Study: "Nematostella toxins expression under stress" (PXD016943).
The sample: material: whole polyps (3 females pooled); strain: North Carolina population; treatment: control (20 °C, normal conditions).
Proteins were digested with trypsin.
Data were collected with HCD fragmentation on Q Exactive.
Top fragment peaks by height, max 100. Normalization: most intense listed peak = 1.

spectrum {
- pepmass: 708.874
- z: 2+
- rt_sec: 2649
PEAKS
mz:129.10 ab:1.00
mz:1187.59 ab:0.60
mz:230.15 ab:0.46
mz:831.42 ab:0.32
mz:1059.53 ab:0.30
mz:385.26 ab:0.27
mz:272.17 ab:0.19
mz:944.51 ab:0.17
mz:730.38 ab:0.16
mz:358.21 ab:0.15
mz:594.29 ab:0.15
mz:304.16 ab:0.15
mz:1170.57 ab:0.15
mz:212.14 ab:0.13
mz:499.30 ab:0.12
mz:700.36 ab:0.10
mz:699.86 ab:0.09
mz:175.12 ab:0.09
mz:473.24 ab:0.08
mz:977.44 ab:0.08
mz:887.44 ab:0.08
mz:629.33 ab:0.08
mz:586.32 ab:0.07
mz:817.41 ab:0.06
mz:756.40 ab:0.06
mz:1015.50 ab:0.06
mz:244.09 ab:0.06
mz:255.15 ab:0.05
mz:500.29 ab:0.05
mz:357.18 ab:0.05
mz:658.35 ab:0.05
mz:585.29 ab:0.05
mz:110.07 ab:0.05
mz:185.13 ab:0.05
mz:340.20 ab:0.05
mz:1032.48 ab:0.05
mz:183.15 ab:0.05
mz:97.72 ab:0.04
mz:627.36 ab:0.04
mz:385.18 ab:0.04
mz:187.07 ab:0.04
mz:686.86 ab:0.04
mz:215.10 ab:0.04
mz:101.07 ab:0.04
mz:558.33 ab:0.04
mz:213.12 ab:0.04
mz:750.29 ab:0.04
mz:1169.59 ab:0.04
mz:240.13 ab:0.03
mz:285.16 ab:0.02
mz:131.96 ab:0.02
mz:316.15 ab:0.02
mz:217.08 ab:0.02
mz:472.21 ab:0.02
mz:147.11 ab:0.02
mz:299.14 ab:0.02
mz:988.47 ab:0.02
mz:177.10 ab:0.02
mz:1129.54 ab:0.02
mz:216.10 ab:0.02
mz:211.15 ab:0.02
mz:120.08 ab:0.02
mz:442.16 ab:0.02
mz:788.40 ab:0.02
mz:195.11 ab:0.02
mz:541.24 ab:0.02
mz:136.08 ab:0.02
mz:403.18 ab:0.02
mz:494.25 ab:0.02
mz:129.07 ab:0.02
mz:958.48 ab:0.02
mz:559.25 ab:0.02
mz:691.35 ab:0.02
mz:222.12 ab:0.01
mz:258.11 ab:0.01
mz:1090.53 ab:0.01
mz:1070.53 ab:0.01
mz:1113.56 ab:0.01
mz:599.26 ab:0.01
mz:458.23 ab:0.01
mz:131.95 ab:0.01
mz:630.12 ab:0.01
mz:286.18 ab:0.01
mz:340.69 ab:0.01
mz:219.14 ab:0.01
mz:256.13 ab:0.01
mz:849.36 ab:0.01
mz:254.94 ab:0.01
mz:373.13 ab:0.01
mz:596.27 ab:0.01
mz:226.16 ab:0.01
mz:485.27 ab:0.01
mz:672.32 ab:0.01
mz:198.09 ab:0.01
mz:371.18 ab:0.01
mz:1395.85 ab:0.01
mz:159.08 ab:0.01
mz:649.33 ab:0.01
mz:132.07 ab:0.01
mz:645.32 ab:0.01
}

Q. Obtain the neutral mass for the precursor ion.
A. 1415.733 Da, i.e. (m/z − 1.00728) × 2.

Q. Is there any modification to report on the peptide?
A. No, none.

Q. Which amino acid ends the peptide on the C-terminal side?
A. Arginine, symbol R.

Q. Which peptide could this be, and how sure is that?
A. TKQDLTTEDIPR
Match confidence: very strong

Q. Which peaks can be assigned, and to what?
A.
175.12,y1
272.17,y2
385.26,y3
500.29,y4
629.33,y5
730.38,y6
831.42,y7
944.51,y8
1059.53,y9
1187.59,y10
594.29,y10 2+
658.35,y11 2+
230.15,b2
358.21,b3
473.24,b4
586.32,b5
1032.48,b9
255.15,y2-NH3
357.18,y6-NH3 2+
1169.59,y10-H2O
1170.57,y10-NH3
585.29,y10-H2O 2+
212.14,b2-H2O
213.12,b2-NH3
340.20,b3-H2O
558.33,a5
699.86,precursor-H2O 2+
700.36,precursor-NH3 2+
183.15,internal IP-CO
211.15,internal IP
216.10,internal QD-CO
244.09,internal QD
458.23,internal QDLT
485.27,internal KQDL
101.07,imm(Q)

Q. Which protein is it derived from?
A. Vitellogenin (NEMVEDRAFT_v1g205229, A7S177), residues 392 to 403.

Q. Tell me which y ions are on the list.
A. y1, y2, y3, y4, y5, y6, y7, y8, y9, y10 and y11.